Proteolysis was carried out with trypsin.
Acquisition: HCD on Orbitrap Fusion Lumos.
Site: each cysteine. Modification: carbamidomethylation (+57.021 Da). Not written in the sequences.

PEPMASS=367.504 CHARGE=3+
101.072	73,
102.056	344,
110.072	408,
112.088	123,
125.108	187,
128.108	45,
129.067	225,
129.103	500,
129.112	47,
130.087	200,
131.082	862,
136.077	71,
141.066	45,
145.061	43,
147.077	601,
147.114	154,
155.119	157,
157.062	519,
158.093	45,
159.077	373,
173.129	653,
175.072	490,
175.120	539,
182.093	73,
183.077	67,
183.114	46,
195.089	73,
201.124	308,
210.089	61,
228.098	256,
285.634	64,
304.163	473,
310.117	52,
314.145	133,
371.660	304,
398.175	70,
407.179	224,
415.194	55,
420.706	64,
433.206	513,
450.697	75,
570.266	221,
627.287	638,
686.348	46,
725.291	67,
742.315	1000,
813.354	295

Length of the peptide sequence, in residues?
10 residues in total.

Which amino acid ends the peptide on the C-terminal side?
R (arginine).

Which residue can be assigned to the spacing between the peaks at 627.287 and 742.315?
The gap amounts to 115.028; the matching residue is asparagine (N) with deamidation at residue mass 115.027.

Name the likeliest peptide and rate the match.
LSSAN(deam)GHEER (confident, 99%)

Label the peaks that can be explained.
imm(E) = 102.056, imm(H) = 110.072, imm(R-17) = 112.088, internal SA-28 = 131.082, internal SA-18 = 141.066, internal SS-28 = 147.077, internal SS-18 = 157.062, y1-17 = 158.093, internal SA = 159.077, a2 = 173.129, internal SS = 175.072, y1 = 175.120, b2-18 = 183.114, internal GH = 195.089, b2 = 201.124, y4^2 = 285.634, y2 = 304.163, internal N(deam)GH = 310.117, y5^2 = 314.145, y6^2 = 371.660, y7-18^2 = 398.175, y7^2 = 407.179, y3-18 = 415.194, y3 = 433.206, y8^2 = 450.697, y4 = 570.266, y5 = 627.287, y6-17 = 725.291, y6 = 742.315, y7 = 813.354

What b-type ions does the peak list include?
b2.

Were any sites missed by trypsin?
It has none.

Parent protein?
RNA-binding protein 39 (RBM39, Q14498), residues 22 to 31.